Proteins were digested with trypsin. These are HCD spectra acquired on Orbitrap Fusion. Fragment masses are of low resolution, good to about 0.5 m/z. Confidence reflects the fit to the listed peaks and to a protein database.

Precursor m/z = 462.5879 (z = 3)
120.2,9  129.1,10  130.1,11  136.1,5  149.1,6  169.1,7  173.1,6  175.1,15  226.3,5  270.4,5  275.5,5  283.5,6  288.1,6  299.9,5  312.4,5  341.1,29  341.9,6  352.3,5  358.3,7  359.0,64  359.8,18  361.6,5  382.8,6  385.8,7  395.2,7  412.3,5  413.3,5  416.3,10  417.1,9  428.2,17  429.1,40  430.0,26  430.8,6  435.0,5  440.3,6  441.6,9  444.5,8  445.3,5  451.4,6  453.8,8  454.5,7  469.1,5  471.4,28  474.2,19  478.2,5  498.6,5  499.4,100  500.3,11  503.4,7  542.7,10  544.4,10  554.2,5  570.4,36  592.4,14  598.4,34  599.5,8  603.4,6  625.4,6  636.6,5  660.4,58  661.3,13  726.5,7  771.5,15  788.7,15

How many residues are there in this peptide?
The peptide is 13 residues long.

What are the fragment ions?
499.4 = b5 | 359.0 = y3 | 660.4 = y6 | 598.4 = b6 | 474.2 = y4 | 359.8 = y3+i | 428.2 = b4 | 175.1 = y1 | 661.3 = y6+i | 130.1 = b2²⁺ | 500.3 = b5+i | 129.1 = a1 | 599.5 = b6+i | 726.5 = b7 | 603.4 = y5 | 288.1 = y2 | 299.9 = b6²⁺

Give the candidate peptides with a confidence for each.
RTVAAVQGEDALR, probability 99%

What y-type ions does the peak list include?
y1, y2, y3, y4, y5 and y6.

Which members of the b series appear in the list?
b2, b4, b5, b6 and b7.

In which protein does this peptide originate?
NADH-quinone oxidoreductase subunit C (nuoC, A9W1N1), residues 13 to 25.